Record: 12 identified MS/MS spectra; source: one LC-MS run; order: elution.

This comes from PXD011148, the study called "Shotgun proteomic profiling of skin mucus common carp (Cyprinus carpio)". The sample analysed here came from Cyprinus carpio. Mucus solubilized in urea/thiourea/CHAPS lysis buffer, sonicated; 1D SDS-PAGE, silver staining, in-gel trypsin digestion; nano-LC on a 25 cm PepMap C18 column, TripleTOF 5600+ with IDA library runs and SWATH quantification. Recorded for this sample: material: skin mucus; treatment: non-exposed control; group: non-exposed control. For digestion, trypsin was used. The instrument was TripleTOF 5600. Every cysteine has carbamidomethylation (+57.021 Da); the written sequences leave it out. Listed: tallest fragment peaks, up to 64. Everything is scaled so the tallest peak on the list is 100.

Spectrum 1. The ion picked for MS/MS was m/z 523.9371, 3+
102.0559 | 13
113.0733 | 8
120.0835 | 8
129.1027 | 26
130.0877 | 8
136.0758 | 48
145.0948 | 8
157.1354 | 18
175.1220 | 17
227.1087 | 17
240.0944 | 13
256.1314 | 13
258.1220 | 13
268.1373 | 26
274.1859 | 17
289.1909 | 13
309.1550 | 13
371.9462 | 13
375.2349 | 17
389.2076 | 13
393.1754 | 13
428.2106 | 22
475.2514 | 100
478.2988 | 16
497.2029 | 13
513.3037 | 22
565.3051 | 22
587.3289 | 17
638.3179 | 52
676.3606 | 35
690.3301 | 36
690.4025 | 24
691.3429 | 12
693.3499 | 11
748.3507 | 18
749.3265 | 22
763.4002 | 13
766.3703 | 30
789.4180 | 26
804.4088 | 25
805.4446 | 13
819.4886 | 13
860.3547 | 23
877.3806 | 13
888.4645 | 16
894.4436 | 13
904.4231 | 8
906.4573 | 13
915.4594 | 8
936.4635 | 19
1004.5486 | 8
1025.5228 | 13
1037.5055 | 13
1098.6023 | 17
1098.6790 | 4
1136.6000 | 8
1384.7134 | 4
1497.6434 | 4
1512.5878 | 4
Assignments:
- 289.1909: y3
- 145.0948: y3 2+
- 475.2514: y5
- 638.3179: y6
- 766.3703: y7
- 894.4436: y8
- 513.3037: b5
- 676.3606: b6
- 129.1027: y1-H2O
- 130.0877: y1-NH3
- 748.3507: y7-H2O
- 915.4594: b8-NH3
- 102.0559: imm. E
- 136.0758: imm. Y
ID: LKAEAYQQYGEAAK (probable)

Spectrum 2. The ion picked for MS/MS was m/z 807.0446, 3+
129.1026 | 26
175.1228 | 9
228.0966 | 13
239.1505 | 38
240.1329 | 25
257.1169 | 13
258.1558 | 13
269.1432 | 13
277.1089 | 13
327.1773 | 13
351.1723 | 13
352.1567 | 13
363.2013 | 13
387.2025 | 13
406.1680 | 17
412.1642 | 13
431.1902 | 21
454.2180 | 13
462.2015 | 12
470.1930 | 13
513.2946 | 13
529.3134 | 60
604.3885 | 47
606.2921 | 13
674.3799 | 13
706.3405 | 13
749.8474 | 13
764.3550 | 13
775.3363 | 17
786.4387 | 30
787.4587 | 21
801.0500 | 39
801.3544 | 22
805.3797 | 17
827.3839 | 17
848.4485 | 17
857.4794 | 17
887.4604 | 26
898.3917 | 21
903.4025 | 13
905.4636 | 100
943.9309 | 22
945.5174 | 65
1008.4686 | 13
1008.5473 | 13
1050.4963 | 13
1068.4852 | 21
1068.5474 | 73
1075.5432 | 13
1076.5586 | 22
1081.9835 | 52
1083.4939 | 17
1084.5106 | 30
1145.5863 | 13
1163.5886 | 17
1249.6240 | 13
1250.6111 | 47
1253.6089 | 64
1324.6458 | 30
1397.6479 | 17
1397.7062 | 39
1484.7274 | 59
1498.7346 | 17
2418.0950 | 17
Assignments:
- 604.3885: y5
- 848.4485: y7
- 905.4636: y8
- 1068.5474: y9
- 1253.6089: y11
- 1324.6458: y12
- 706.3405: y13 2+
- 1498.7346: y14
- 749.8474: y14 2+
- 943.9309: y17 2+
- 1008.4686: y18 2+
- 1081.9835: y19 2+
- 764.3550: y20 3+
- 129.1026: y1-H2O
- 887.4604: y8-H2O
- 805.3797: y15-NH3 2+
- 239.1505: b2-H2O
- 240.1329: b2-NH3
- 387.2025: b3-NH3
- 775.3363: b6-H2O
- 903.4025: b7-H2O
- 801.0500: prec-H2O 3+
- 801.3544: prec-NH3 3+
ID: QKFEEMQSSAGQYGEDLRSTK (confident)

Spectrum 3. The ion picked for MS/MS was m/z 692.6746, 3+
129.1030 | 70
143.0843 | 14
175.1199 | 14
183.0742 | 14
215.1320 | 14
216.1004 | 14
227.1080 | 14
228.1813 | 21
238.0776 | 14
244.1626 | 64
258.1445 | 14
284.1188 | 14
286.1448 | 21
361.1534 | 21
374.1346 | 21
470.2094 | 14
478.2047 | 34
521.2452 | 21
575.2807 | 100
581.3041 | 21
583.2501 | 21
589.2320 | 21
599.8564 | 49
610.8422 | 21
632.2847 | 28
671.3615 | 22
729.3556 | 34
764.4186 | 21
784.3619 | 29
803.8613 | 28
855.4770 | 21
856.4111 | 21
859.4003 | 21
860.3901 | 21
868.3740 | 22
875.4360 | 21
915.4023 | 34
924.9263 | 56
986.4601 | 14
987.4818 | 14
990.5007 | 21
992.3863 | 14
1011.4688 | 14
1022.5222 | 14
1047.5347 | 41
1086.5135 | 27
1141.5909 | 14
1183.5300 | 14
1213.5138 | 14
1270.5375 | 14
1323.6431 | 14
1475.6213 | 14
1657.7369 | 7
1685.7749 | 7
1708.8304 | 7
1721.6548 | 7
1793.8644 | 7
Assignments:
- 244.1626: y2
- 764.4186: y7
- 990.5007: y9
- 1047.5347: y10
- 803.8613: y15 2+
- 868.3740: y16 2+
- 924.9263: y17 2+
- 1086.5135: b10
- 129.1030: y1-H2O
- 875.4360: y8-H2O
- 1011.4688: b9-H2O
- 374.1346: int. PEM(+15.99)
ID: VKIEGPEM(+15.99)EGPEGGFKMPK (probable)

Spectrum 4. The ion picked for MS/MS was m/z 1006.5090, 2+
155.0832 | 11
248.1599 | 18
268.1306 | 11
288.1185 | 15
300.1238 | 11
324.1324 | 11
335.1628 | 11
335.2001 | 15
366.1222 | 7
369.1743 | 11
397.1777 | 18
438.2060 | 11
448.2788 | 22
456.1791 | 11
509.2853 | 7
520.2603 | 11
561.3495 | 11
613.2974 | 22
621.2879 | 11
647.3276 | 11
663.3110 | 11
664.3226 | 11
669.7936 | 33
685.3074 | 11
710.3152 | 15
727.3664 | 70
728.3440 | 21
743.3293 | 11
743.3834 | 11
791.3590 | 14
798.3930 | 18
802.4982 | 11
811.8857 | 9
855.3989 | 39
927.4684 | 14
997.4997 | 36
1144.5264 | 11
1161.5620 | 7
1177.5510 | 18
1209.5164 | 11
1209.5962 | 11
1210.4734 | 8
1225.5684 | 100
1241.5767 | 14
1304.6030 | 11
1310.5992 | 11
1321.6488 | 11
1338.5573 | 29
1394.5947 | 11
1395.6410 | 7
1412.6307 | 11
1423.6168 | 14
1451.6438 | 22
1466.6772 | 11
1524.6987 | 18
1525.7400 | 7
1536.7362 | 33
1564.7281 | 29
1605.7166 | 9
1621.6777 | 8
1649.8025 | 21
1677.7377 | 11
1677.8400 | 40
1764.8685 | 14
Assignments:
- 248.1599: y2
- 448.2788: y4
- 561.3495: y5
- 802.4982: y7
- 288.1185: b3
- 1338.5573: b11
- 669.7936: b11 2+
- 1451.6438: b12
- 1564.7281: b13
- 1677.8400: b14
- 1764.8685: b15
- 1536.7362: a13
- 997.4997: prec-H2O 2+
ID: ESAMQQSREYQLLLSTK (probable)

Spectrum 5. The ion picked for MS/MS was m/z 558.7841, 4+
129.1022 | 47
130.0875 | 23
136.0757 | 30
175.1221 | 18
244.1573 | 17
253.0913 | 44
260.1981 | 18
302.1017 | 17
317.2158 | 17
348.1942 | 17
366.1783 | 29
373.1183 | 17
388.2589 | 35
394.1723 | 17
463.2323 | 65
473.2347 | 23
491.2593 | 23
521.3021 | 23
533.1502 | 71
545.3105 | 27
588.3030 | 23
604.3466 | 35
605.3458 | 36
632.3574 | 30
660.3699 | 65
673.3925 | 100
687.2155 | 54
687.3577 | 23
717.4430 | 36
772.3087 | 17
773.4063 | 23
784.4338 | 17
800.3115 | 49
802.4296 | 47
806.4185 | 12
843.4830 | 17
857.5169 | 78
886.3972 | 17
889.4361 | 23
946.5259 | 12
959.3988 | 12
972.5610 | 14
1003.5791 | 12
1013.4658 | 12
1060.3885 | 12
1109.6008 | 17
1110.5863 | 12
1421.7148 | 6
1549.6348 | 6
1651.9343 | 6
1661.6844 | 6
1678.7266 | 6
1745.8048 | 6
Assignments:
- 632.3574: y6
- 857.5169: y8
- 1109.6008: y10
- 660.3699: y12 2+
- 373.1183: b3
- 533.1502: b4
- 687.2155: b6
- 800.3115: b7
- 129.1022: y1-H2O
- 130.0875: y1-NH3
- 772.3087: a7
- 366.1783: int. LHD
- 463.2323: int. PLHD
ID: CPDCPGLLPLHDPKGLESVK (probable)

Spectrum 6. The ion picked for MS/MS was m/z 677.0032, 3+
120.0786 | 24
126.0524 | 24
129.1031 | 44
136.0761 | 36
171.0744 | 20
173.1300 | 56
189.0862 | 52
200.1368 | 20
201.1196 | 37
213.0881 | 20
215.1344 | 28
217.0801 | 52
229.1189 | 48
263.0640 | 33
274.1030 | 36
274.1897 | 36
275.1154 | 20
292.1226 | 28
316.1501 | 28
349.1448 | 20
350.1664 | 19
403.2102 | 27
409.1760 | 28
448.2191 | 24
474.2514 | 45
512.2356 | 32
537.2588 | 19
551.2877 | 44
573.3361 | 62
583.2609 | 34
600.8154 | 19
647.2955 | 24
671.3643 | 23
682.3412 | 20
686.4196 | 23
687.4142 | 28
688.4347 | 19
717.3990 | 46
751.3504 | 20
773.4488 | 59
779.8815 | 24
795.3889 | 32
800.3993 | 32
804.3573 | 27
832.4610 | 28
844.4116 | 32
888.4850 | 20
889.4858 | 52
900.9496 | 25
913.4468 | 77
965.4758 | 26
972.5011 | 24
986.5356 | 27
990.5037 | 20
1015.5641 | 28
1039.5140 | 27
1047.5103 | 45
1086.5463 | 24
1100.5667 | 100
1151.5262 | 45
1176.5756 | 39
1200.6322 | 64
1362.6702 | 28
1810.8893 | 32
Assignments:
- 990.5037: y9
- 1047.5103: y10
- 1176.5756: y11
- 779.8815: y15 2+
- 844.4116: y16 2+
- 900.9496: y17 2+
- 965.4758: y18 2+
- 229.1189: b2
- 1039.5140: b10
- 129.1031: y1-H2O
- 972.5011: y9-H2O
- 201.1196: a2
- 120.0786: imm. F
ID: VEIEGPDIEGPEGGFKMPK (probable)

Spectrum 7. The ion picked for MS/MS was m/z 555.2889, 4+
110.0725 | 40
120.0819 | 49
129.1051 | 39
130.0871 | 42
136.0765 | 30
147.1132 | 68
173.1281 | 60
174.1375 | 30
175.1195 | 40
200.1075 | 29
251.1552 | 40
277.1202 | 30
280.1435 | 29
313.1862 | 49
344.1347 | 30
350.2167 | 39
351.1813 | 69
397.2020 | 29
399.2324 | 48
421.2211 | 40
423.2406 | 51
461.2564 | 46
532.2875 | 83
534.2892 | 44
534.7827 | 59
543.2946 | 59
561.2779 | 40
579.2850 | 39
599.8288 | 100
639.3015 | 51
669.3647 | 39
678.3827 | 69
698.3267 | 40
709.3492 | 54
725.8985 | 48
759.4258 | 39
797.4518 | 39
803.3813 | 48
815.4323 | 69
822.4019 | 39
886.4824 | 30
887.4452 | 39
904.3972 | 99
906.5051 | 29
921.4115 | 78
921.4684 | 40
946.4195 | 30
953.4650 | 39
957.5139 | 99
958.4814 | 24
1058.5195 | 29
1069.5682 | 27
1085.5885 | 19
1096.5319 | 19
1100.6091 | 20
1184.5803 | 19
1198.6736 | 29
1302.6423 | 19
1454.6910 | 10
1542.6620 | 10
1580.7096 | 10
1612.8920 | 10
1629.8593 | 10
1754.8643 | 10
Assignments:
- 147.1132: y1
- 173.1281: y3 2+
- 678.3827: y6
- 815.4323: y7
- 886.4824: y8
- 957.5139: y9
- 1085.5885: y10
- 543.2946: y10 2+
- 1198.6736: y11
- 599.8288: y11 2+
- 921.4115: b8
- 130.0871: y1-NH3
- 534.2892: y10-H2O 2+
- 534.7827: y10-NH3 2+
- 561.2779: b5-NH3
- 904.3972: b8-NH3
- 313.1862: int. LQA
- 350.2167: int. VHI
- 110.0725: imm. H
- 120.0819: imm. F
ID: NNVHINDNVLQAAHEFGVVK (probable)

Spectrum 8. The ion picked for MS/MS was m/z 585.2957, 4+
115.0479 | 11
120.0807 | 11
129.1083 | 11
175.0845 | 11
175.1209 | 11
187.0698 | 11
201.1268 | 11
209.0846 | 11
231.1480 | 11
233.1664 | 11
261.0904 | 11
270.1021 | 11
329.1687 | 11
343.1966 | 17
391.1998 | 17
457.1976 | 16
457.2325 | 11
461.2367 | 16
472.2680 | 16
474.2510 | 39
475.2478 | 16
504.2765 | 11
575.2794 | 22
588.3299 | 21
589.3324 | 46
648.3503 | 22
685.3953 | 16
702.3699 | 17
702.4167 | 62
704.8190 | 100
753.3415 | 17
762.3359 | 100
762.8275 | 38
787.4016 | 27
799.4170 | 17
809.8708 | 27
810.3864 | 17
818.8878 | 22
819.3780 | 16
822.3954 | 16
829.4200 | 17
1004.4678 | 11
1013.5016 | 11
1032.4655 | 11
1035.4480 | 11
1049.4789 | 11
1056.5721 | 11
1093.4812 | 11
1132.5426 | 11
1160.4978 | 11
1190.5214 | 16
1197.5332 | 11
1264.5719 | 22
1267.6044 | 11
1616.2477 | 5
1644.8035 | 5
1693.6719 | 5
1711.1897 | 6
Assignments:
- 175.1209: y1
- 474.2510: y4
- 822.3954: y7
- 575.2794: y10 2+
- 1264.5719: y11
- 704.8190: y13 2+
- 762.3359: y14 2+
- 818.8878: y15 2+
- 343.1966: b3
- 589.3324: b5
- 702.4167: b6
- 1132.5426: y10-NH3
- 753.3415: y14-H2O 2+
- 809.8708: y15-H2O 2+
- 685.3953: b6-NH3
- 1056.5721: b10-H2O
- 461.2367: int. DVVF
- 120.0807: imm. F
ID: KDVVFLLDGSDGNRNSFPAMR (confident)

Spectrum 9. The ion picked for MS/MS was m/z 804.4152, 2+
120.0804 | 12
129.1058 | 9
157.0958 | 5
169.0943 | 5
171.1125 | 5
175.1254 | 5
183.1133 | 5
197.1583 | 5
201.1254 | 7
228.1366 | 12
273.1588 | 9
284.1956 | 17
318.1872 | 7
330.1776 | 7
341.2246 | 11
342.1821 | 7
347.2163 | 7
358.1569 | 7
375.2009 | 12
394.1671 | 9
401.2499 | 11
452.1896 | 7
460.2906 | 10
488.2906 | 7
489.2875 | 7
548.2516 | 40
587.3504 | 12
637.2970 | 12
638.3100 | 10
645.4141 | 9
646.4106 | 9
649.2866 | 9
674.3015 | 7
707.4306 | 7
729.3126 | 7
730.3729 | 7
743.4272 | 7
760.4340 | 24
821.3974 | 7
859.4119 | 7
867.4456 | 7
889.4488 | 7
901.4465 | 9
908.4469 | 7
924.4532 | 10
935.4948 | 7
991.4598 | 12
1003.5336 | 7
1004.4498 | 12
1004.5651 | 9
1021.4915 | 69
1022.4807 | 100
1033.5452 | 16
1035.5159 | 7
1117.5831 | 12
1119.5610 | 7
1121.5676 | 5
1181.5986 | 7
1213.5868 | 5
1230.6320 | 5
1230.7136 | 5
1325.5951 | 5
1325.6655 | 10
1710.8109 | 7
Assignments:
- 548.2516: y5
- 649.2866: y6
- 1021.4915: y10
- 171.1125: b2
- 284.1956: b3
- 488.2906: b5
- 587.3504: b6
- 1004.4498: y10-NH3
- 460.2906: a5
- 120.0804: imm. F
ID: AVLFGVPGAFTPGCSK (probable)

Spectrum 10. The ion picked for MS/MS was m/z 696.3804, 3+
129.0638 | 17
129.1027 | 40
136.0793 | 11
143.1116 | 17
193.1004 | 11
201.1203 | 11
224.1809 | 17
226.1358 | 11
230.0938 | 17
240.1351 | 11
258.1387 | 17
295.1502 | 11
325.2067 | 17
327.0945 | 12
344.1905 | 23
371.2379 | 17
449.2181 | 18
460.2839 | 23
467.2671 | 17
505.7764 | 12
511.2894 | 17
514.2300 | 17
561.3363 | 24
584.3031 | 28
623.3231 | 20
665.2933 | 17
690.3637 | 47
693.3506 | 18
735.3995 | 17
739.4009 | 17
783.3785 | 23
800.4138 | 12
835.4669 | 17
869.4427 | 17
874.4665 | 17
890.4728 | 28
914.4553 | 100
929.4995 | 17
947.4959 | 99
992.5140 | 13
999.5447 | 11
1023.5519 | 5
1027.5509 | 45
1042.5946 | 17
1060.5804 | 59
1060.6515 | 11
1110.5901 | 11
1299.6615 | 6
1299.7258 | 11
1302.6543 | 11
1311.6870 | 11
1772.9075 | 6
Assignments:
- 460.2839: y4
- 690.3637: y6
- 890.4728: y8
- 947.4959: y9
- 1060.5804: y10
- 800.4138: b7
- 914.4553: b8
- 1027.5509: b9
- 129.1027: y1-H2O
- 929.4995: y9-H2O
- 1042.5946: y10-H2O
- 783.3785: b7-NH3
- 449.2181: b8-NH3 2+
- 999.5447: a9
ID: KLELSDNNILGSLETLAEK (probable)

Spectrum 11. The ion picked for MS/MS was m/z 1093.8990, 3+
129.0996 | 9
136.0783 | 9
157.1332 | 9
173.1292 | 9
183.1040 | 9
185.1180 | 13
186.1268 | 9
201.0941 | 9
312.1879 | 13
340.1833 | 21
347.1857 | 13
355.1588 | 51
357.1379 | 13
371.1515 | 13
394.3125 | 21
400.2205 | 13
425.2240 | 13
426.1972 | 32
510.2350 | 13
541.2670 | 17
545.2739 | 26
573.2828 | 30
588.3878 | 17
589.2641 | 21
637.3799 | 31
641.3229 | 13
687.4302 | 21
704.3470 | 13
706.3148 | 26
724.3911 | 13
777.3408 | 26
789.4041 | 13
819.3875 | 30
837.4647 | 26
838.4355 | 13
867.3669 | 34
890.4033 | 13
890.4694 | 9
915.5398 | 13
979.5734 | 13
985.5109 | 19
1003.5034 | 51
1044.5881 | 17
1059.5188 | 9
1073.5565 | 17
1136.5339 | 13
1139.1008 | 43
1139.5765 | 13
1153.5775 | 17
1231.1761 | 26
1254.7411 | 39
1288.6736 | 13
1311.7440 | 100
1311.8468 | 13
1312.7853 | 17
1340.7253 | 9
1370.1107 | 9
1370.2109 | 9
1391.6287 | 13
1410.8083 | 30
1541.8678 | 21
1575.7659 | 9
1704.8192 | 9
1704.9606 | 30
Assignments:
- 347.1857: y3
- 687.4302: y6
- 915.5398: y8
- 1044.5881: y9
- 1254.7411: y11
- 1311.7440: y12
- 1410.8083: y13
- 1541.8678: y14
- 1139.1008: y20 2+
- 1231.1761: y22 2+
- 1288.6736: y23 2+
- 1370.2109: y24 2+
- 819.3875: b8
- 1003.5034: b10
- 1575.7659: b15
- 985.5109: b10-H2O
- 157.1332: a2
- 340.1833: int. LPE
- 355.1588: int. PEQ
- 426.1972: int. PEQA
- 510.2350: int. QAFY
- 136.0783: imm. Y
ID: AILGGEYDALPEQAFYMVGPIEEVVLKAEK (probable)

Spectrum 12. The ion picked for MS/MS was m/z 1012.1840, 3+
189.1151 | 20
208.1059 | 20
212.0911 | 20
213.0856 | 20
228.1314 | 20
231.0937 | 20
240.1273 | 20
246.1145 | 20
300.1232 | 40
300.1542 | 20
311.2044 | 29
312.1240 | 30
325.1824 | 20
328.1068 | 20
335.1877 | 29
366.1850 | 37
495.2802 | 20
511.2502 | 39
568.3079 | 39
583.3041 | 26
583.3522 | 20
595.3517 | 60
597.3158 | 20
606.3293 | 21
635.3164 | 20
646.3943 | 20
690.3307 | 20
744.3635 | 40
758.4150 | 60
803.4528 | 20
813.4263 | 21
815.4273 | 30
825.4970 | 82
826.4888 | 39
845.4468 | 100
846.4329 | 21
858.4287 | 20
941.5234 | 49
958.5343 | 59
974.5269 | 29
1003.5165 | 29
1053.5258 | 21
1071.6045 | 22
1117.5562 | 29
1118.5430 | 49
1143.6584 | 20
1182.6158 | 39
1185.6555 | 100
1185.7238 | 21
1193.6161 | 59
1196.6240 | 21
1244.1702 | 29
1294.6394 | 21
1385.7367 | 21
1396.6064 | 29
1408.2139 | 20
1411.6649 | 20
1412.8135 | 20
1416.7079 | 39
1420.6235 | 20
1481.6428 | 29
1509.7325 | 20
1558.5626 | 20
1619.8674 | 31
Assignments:
- 335.1877: y3
- 595.3517: y5
- 758.4150: y6
- 845.4468: y7
- 958.5343: y8
- 1071.6045: y9
- 1185.6555: y10
- 1412.8135: y12
- 1193.6161: y20 2+
- 1244.1702: y21 2+
- 1416.7079: y24 2+
- 1396.6064: b12
- 941.5234: y8-NH3
- 1408.2139: y24-NH3 2+
- 300.1232: b3-H2O
ID: TTDETTAEEFRDLLNLNLISYFLTSK (probable)